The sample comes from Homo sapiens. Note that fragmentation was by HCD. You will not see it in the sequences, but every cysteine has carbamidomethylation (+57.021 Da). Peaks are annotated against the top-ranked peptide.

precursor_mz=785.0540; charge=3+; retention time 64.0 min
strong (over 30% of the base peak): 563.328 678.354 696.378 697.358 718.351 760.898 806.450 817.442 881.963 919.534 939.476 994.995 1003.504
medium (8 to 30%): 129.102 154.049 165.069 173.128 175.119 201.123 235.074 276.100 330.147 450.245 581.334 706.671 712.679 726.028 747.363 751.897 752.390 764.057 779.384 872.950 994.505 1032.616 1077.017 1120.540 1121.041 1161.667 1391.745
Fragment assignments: 175.119 (y1 +R), 450.245 (y3 +FQ), 563.328 (y4 +I), 678.354 (y5 +D), 806.450 (y6 +K), 919.534 (y7 +I), 1032.616 (y8 +I), 1161.667 (y9 +E), 581.334 (y9++), 1391.745 (y11 +TE), 696.378 (y11++), 760.898 (y12++ +E), 817.442 (y13++ +I), 881.963 (y14++ +E), 939.476 (y15++ +D), 1003.504 (y16++ +Q), 1077.017 (y17++ +M(ox)), 718.351 (y17+++), 1120.540 (y18++ +S), 747.363 (y18+++), 201.123 (b2 +LS), 751.897 (y12-H2O++), 752.390 (y12-NH3++), 872.950 (y14-H2O++), 994.505 (y16-H2O++), 994.995 (y16-NH3++), 330.147 (b3-H2O), 173.128 (a2), 779.384 (p-NH3+++), 235.074 (internal SM(ox)), 276.100 (internal M(ox)Q), 1121.041 (y18++ M+1)
Proposed peptide: LSM(ox)QDEIETEEIIKDIFQR
Estimated confidence: high, 99%
Modified residues: oxidation on M3; Chemical formula: C101H165N25O37S; Precursor mass error: -5.0 ppm; Species: Homo sapiens